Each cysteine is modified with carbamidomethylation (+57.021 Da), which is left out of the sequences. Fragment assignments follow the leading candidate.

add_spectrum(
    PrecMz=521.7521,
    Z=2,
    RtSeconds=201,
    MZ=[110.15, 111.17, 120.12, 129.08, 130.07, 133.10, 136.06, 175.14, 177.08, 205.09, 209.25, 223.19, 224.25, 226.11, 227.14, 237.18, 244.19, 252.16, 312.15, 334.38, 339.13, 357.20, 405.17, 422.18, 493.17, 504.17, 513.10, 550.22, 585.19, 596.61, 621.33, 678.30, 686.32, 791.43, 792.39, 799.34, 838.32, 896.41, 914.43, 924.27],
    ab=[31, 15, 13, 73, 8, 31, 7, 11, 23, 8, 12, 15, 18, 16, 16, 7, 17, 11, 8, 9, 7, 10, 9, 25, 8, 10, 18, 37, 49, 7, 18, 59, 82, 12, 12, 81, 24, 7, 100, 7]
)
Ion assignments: 914.43 y7, 686.32 y5, 799.34 y6, 585.19 y4, 422.18 y3, 513.10 prec-H2O++, 621.33 b5, 244.19 b2, 227.14 b2-NH3, 226.11 b2-H2O, 175.14 y1, 357.20 b3, 405.17 y3-NH3, 339.13 b3-H2O, 136.06 imm Y, 896.41 y7-H2O
Candidate peptides:
1. KDLTYSCR	0.99
Modifications: only the fixed ones
Matched intensity: 51%
Backbone bonds with an ion: 6 of 7
Measured neutral mass: 1041.490 Da
Order not shown by the fragments: S6-C7

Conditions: Spectral libraries for DIA and PRM assays of viral proteins were also generated. Enzyme: trypsin. The data come from Orbitrap Fusion Lumos. Fragment masses are of low resolution, good to about 0.5 m/z.